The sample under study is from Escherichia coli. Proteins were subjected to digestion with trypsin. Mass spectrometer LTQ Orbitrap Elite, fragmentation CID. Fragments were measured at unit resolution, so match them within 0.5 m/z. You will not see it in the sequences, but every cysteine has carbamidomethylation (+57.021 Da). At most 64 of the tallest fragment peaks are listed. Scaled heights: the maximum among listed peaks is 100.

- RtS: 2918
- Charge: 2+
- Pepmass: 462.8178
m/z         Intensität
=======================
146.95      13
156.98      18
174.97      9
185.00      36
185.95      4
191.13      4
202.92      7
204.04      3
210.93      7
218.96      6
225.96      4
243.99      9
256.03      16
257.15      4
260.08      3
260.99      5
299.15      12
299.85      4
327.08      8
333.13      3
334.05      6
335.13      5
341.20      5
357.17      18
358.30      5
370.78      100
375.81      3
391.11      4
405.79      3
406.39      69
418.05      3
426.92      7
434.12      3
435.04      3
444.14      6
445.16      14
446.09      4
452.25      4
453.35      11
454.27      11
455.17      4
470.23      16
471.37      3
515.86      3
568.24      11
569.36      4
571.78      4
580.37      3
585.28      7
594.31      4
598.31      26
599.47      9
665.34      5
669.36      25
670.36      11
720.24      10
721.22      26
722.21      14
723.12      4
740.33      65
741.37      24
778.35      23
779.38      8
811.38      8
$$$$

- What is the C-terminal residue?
  K, that is, lysine.

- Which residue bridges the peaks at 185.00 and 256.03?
  Gap 71.03: alanine (A), residue mass 71.04.

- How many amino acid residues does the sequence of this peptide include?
  The peptide is 9 residues long.

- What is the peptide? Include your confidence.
  LAAAKLPIK, 0.99

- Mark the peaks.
  y1 (146.95), y2 (260.08), y3 (357.17), y4 (470.23), y5 (598.31), y6 (669.36), y7 (740.33), y7++ (370.78), y8 (811.38), y8++ (406.39), b2 (185.00), b3 (256.03), b4 (327.08), b6 (568.24), b7 (665.34), b8 (778.35), a2 (156.98), y3 isotope (358.30), y4 isotope (471.37), b6 isotope (569.36), y5 isotope (599.47), y6 isotope (670.36), y7 isotope (741.37), b8 isotope (779.38)